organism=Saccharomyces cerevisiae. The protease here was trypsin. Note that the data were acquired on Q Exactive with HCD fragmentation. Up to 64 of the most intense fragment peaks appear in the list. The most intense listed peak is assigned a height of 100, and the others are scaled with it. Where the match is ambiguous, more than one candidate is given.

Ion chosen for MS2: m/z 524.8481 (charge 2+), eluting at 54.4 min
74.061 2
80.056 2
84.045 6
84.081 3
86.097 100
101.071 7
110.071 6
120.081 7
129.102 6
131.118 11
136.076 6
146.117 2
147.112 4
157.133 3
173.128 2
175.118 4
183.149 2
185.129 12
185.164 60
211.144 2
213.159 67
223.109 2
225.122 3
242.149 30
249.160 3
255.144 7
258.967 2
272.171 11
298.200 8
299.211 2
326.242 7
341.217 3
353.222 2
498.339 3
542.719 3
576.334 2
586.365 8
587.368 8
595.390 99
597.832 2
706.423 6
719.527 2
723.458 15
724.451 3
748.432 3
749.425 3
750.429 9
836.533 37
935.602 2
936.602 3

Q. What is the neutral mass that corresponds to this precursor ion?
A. Applying (m/z − 1.00728) × 2 yields 1047.682 Da.

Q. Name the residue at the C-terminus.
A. R, arginine.

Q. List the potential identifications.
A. IVLQPLLPR
Estimated confidence: confident
Could also be: -

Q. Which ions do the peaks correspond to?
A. Q-NH3 immonium (84.045), L/I immonium (86.097), Q immonium (101.071), y1 (175.118), internal PL-CO (183.149), a2 (185.164), internal PL (211.144), b2 (213.159), internal LQ (242.149), y2-NH3 (255.144), y2 (272.171), y5^2+ (298.200), b3 (326.242), internal VLQ (341.217), y4 (498.339), y5 (595.390), y6-NH3 (706.423), y7 (836.533), y8 (935.602), y8 13C (936.602)

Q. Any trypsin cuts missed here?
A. There are none.

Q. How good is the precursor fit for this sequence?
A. Using the theoretical m/z of 524.8475, one obtains an error of +1.1 ppm.

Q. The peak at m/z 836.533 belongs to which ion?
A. m/z 836.533 = y7; the last 7 residues (LQPLLPR), charge 1+.

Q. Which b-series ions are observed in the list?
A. b2 and b3.